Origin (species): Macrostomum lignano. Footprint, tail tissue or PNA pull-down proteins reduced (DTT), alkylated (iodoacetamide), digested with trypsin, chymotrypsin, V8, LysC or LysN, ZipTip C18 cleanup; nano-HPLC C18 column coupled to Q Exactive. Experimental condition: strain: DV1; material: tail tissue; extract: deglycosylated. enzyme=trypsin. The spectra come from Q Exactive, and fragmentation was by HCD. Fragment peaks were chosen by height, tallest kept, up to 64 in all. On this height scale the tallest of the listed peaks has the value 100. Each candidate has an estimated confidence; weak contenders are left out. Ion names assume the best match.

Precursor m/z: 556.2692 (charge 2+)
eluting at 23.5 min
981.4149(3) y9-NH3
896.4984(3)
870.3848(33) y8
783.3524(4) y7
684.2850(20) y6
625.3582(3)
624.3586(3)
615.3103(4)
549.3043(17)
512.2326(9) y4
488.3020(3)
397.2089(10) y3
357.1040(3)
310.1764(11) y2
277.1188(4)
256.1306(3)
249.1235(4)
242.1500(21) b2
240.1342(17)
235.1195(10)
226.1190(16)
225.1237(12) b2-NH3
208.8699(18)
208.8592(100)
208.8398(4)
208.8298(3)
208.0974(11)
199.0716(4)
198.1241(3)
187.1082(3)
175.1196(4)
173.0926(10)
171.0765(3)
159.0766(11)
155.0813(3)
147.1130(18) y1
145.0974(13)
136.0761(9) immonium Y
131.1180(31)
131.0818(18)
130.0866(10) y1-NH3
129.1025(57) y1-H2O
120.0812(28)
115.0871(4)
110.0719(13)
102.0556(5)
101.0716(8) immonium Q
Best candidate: LQSVGDDSYK
Match confidence: 0.99
PTMs: none | Theoretical neutral mass: 1110.5193 Da | Share of listed intensity explained: 37% | Measured neutral mass: 1110.524 Da | Residues the ladder does not order: L1-Q2, G5-D6